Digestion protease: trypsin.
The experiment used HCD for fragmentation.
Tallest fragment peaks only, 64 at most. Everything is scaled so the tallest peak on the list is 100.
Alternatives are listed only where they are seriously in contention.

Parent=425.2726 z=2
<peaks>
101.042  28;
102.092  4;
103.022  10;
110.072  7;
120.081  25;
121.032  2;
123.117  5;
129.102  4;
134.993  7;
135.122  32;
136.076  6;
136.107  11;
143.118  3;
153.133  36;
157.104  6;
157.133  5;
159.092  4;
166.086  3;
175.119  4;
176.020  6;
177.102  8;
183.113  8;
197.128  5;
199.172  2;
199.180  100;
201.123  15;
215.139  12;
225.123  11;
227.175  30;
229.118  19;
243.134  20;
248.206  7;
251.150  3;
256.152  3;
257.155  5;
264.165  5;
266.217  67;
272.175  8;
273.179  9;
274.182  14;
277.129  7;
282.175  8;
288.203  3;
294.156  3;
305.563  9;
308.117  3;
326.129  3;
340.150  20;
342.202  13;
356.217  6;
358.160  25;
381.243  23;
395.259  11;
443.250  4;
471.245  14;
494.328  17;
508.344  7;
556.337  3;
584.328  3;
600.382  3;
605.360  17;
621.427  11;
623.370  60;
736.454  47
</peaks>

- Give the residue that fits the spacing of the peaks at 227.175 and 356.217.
  The peaks are 129.042 apart, matching glutamate (E) with residue mass 129.043.

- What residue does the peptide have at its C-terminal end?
  Lysine, written K.

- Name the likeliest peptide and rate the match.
  1) LLEIDLK[+6.0201], probability 99%

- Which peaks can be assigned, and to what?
  153.133 = y1; 266.217 = y2; 381.243 = y3; 494.328 = y4; 623.370 = y5; 736.454 = y6; 227.175 = b2; 356.217 = b3; 584.328 = b5; 135.122 = y1-H2O; 136.107 = y1-NH3; 248.206 = y2-H2O; 605.360 = y5-H2O; 199.180 = a2; 556.337 = a5; 201.123 = int. ID-CO; 215.139 = int. LE-CO; 225.123 = int. LE-H2O; 229.118 = int. ID; 243.134 = int. LE; 340.150 = int. EID-H2O; 342.202 = int. IDL; 358.160 = int. EID; 471.245 = int. LEID

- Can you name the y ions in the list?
  y1, y2, y3, y4, y5 and y6.

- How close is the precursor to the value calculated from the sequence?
  m/z calculated: 425.2730. Resulting error: -0.9 ppm.